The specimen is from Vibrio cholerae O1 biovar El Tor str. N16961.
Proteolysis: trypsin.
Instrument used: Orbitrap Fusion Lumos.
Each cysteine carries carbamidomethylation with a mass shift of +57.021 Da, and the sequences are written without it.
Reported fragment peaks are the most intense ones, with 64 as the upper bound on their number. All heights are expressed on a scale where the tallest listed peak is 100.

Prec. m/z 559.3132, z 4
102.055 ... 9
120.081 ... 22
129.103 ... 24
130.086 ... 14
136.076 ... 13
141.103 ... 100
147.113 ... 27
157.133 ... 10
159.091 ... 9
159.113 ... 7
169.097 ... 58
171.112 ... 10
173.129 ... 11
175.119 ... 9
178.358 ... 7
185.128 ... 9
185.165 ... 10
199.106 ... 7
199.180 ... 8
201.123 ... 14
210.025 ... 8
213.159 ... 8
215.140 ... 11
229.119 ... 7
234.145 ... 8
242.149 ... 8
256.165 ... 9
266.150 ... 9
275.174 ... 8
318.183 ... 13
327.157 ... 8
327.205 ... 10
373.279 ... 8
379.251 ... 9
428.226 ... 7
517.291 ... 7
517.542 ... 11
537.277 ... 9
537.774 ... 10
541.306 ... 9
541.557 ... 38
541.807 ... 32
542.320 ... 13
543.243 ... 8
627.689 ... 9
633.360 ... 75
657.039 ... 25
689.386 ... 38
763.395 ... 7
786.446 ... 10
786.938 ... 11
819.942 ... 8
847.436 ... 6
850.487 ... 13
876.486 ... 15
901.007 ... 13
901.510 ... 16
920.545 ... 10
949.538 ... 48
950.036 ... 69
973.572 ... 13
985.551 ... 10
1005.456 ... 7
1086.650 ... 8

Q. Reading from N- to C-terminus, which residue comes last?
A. It is lysine (K).

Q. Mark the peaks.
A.
imm(E) 102.06
y1-H2O 129.10
y1-NH3 130.09
a2 141.10
y1 147.11
b2 169.10
int(PT-CO) 171.11
int(LS-CO) 173.13
int(PT) 199.11
int(LS) 201.12
int(DL) 229.12
b3 266.15
int(PTK) 327.21
y3 373.28
y6(2+) 379.25
y18(4+) 517.29
y18(4+) iso1 517.54
y19(4+) 541.56
y19(4+) iso1 541.81
y16(3+) 633.36
y17(3+) 657.04
y18(3+) 689.39
y13(2+) 786.45
y14(2+) 850.49
y15(2+) 901.01
y15(2+) iso1 901.51
y16(2+) 949.54
y16(2+) iso1 950.04
y8 973.57
y9 1086.65

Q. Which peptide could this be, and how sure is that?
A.
1) APPAPTKDQELLSEIRDLLK - 99%